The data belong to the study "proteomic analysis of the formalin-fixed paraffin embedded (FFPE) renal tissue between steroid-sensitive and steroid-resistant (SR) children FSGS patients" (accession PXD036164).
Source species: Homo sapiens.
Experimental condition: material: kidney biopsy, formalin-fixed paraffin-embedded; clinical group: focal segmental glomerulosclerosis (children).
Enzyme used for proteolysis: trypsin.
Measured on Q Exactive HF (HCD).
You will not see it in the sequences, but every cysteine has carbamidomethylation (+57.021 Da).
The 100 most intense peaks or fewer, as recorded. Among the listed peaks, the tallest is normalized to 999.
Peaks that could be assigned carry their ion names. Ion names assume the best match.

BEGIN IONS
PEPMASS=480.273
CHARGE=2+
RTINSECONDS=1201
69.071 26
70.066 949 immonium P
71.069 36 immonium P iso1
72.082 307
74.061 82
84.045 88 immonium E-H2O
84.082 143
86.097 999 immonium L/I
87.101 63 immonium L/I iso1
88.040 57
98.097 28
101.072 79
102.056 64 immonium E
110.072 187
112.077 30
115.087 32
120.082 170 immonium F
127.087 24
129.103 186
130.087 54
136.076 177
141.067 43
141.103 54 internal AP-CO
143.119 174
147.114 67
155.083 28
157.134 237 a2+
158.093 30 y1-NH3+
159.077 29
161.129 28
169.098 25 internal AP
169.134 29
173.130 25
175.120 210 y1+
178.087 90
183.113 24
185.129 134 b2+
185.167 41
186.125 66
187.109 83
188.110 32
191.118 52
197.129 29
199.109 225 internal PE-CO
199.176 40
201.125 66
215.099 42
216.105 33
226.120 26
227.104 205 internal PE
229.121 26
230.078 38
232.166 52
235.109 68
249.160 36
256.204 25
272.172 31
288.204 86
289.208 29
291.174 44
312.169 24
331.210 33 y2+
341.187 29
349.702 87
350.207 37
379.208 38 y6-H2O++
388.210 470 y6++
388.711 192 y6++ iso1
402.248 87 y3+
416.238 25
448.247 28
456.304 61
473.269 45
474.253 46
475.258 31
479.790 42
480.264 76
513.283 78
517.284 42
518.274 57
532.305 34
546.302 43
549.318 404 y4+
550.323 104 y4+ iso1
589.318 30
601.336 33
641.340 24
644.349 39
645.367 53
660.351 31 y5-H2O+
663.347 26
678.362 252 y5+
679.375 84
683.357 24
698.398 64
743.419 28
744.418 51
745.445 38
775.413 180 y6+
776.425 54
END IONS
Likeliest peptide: LAPEFAK[Formyl]R
Est. probability: 90%
Formula: C44H70N12O12 | Theoretical neutral mass: 958.5236 Da | Share of listed intensity explained: 56% | Cleavages seen: 6 of 7 | Source protein: Peroxiredoxin-6 (PRDX6, P30041) | Position in protein: 57-64 | Precursor neutral mass: 958.531 Da | Order not fixed by the main ion series: L1-A2